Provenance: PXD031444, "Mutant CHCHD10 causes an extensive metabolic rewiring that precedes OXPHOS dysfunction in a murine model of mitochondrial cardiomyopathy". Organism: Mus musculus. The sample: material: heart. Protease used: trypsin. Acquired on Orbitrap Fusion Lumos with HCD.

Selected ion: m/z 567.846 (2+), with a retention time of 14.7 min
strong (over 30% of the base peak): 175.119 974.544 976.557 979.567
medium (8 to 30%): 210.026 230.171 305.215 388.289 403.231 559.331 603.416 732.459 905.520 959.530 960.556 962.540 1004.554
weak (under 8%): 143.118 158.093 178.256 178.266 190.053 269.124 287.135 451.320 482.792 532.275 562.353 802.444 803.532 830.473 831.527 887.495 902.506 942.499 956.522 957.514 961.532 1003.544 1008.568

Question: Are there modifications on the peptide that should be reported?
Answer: Yes (a TMTpro tag on K3).

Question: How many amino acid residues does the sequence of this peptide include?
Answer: Its length is 7 residues.

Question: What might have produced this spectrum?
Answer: GLK(tmtpro)EVER - near certain, 99%

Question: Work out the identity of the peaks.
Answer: y_1 175.119 | y_3 403.231 | y_4 532.275 | y_5++ 482.792 | b_3 603.416 | b_4 732.459 | b_5 831.527 | y_1-NH3 158.093 | y_2-NH3 287.135 | a_2 143.118 | a_5 803.532 | prec-NH3++ 559.331 | intact tag 305.215

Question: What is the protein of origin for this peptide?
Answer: Creatine kinase S-type, mitochondrial (Ckmt2, Q6P8J7), residues 290 to 296.